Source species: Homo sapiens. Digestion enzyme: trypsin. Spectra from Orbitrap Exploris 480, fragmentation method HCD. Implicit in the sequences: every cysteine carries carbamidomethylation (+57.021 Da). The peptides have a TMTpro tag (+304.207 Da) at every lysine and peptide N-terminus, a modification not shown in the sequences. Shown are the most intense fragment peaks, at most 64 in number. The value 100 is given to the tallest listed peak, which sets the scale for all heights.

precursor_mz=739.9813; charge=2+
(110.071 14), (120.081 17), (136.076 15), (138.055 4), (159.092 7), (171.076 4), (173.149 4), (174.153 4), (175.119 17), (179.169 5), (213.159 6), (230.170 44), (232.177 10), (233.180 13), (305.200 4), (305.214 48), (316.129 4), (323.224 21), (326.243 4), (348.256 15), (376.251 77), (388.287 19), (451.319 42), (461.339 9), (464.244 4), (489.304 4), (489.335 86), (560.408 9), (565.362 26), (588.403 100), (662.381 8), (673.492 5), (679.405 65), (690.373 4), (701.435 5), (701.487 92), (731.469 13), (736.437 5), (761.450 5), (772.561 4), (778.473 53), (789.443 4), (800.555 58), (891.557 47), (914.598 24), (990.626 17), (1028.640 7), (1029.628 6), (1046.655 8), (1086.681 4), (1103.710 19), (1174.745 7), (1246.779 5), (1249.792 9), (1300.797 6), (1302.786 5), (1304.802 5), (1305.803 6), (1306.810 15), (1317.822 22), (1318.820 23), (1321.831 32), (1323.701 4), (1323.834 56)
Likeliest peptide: ALVLVNNK 0.99
Formula: C55[13C]14H121N13[15N]4O17 | Theoretical neutral mass: 1477.9477 Da | Mass error: +0.2 ppm | Bonds covered: 7 of 7 | Protein match: Biglycan (BGN, P21810) | Organism: Homo sapiens | Observed mass: 1477.948 Da | Order not fixed by the main ion series: none
Annotation: 213.159 = LV internal, 305.214 = intact tag, 326.243 = LVL internal, 348.256 = a(1), 376.251 = b(1), 451.319 = y(1), 461.339 = a(2), 489.335 = b(2), 560.408 = a(3), 565.362 = y(2), 588.403 = b(3), 662.381 = y(3)-NH3, 673.492 = a(4), 679.405 = y(3), 701.487 = b(4), 731.469 = precursor-NH3++, 761.450 = y(4)-NH3, 772.561 = a(5), 778.473 = y(4), 800.555 = b(5), 891.557 = y(5), 914.598 = b(6), 990.626 = y(6), 1028.640 = b(7), 1086.681 = y(7)-NH3, 1103.710 = y(7)